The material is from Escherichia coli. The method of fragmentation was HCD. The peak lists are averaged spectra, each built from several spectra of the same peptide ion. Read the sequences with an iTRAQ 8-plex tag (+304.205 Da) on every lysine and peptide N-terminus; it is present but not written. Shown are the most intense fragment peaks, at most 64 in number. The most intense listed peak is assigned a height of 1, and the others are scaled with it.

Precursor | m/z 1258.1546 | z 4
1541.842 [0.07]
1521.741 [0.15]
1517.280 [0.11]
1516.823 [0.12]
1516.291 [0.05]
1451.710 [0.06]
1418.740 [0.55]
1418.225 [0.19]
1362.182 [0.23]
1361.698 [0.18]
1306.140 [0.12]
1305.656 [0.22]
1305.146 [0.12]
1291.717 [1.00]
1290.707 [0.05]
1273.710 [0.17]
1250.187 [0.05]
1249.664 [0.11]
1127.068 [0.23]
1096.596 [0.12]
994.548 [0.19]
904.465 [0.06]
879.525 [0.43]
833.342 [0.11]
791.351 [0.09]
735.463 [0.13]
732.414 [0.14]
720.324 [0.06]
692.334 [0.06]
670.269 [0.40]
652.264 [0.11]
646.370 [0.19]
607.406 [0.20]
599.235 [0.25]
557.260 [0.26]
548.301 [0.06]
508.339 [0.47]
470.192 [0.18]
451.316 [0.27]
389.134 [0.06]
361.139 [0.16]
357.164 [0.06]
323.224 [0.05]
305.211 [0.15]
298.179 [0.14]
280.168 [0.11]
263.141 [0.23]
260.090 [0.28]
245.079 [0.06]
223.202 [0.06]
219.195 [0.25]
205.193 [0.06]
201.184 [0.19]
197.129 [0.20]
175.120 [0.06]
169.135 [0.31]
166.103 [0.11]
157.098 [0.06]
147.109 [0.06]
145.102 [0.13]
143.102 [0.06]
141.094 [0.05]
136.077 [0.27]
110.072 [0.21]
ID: Q(pyro)VSGDEAYLEAAPLAELHAPAGMILPVTSGDYAIPVTN(deam)GSGAVGK [highly likely]
PTMs: cyclisation to pyroglutamate on Q1 and deamidation on N38 | Species: Escherichia coli
Labelled peaks:
451.316: y1
508.339: y2
607.406: y3
735.463: y5
879.525: y7
994.548: y8
548.301: y9^2
1291.717: y11
646.370: y11^2
1521.741: b12
1127.068: b19^2
1305.146: b23^2
1361.698: b24^2
1418.225: b25^2
1516.291: b27^2
1273.710: y11-H2O
157.098: internal-VG
169.135: internal-PV-CO
197.129: internal-PV
245.079: internal-DE
260.090: internal-SGD
280.168: internal-PVT-H2O
298.179: internal-PVT
357.164: internal-PAGM
361.139: internal-TSGD
389.134: internal-SGDE
557.260: internal-PVTSGD
110.072: imm(H)
136.077: imm(Y)
305.211: tag ion
1305.656: b23^2 iso1
1306.140: b23^2 iso2
1362.182: b24^2 iso1
1418.740: b25^2 iso1